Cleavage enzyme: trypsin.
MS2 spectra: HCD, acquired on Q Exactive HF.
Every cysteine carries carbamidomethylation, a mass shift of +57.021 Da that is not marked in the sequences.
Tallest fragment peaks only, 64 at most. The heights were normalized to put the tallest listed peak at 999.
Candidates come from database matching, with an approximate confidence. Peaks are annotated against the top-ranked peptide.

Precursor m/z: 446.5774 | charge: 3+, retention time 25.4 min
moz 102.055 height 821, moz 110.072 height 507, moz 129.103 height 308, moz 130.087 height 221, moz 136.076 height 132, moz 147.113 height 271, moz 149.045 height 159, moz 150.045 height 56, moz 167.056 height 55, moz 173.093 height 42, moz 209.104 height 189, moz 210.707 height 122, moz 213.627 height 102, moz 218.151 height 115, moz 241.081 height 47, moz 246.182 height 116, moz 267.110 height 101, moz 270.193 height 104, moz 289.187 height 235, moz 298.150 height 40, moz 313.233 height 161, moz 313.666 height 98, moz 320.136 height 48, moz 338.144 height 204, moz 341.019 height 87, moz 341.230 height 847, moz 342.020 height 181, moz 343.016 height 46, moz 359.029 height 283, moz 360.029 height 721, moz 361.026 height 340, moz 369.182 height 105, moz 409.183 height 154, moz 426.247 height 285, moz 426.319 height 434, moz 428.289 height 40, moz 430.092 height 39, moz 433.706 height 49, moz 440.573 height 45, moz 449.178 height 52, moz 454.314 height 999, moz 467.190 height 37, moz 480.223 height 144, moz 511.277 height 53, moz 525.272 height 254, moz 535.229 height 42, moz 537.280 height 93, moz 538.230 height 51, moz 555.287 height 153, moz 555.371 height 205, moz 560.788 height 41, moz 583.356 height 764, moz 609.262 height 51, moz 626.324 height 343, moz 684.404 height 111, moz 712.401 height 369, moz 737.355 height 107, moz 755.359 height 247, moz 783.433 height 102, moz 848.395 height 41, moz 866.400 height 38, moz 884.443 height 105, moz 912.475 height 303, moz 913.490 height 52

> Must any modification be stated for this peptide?
No modifications to list.

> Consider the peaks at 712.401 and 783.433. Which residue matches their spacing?
Between the peaks lies a gap of 71.032, matching alanine (A), for which the residue mass is 71.037.

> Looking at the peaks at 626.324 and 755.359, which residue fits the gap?
The gap is 129.035, which matches glutamate (E), residue mass 129.043.

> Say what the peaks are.
147.11 -> y1 +K; 218.15 -> y2 +A; 289.19 -> y3 +A; 426.25 -> y4 +H; 213.63 -> y4^2; 555.29 -> y5 +E; 626.32 -> y6 +A; 313.67 -> y6^2; 755.36 -> y7 +E; 270.19 -> b2 +RI; 341.23 -> b3 +A; 454.31 -> b4 +L; 583.36 -> b5 +E; 712.40 -> b6 +E; 783.43 -> b7 +A; 912.48 -> b8 +E; 525.27 -> b9^2 +H; 560.79 -> b10^2 +A; 129.10 -> y1-H2O; 130.09 -> y1-NH3; 537.28 -> y5-H2O; 737.36 -> y7-H2O; 369.18 -> y7-H2O^2; 866.40 -> y8-H2O; 433.71 -> y8-H2O^2; 313.23 -> a3; 426.32 -> a4; 684.40 -> a6; 440.57 -> parent-H2O^3; 209.10 -> int HA; 267.11 -> int EH; 320.14 -> int AEH-H2O; 338.14 -> int AEH; 409.18 -> int AEHA; 467.19 -> int EAEH; 102.06 -> E immonium; 110.07 -> H immonium

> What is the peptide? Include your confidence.
RIALEEAEHAAK (confident)

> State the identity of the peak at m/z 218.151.
The ion y2 accounts for m/z 218.151: the last 2 residues (AK), charge 1+.